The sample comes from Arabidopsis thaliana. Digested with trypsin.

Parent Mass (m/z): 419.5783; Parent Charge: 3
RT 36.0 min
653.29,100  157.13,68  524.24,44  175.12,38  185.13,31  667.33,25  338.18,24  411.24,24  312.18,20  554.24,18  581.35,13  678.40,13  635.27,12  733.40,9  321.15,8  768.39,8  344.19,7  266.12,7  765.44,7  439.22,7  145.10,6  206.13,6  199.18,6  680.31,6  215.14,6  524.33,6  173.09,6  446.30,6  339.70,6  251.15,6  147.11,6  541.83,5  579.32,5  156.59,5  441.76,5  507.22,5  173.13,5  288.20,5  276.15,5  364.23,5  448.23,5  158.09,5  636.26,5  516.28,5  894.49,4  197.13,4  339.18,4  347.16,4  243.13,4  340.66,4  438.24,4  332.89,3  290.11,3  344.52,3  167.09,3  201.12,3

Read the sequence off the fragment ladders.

The neutral mass calculated from the precursor m/z 419.5783 and charge 3+ is 1255.713 Da.

The y-ion series, read from the C-terminus, with a start of 19.018 (water plus a proton):
y1 175.12: +156.10 = R
y2 312.18: +137.06 = H
y3 411.24: +99.06 = V
y4 524.33: +113.09 = L/I
y5 581.35: +57.02 = G
y6 678.40: +97.05 = P
y7 765.44: +87.04 = S
Remaining mass between the last y ion and MH+: 491.28 = a gap of unknown composition

b series, reading in from the N-terminus, initial value a proton (1.007):
b? 364.23: +363.22 = a gap of unknown composition
b? 579.32: +215.09 = a gap (could be N + T, or Q + S, in either order)
b? 733.40: +154.08 = a gap (could be G + P, in either order)

The complement of y 765.44 lies 128.06 from b 364.23: Q

That gives [gap 363.22]QSPGLVHR; these steps do not settle the rest. Read L as L or I.

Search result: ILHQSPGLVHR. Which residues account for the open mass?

363.22 = ILH (calculated 363.227)
Peptide mass: 1255.715 Da (calculated).

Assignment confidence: confident, 99%
Peak annotations: 156.59 y2 2+ | 158.09 y1-NH3 | 175.12 y1 | 199.18 a2 | 206.13 y3 2+ | 312.18 y2 | 339.70 y6 2+ | 364.23 b3 | 411.24 y3 | 438.24 y8-H2O 2+ | 524.33 y4 | 579.32 b5 | 581.35 y5 | 678.40 y6 | 733.40 b7 | 765.44 y7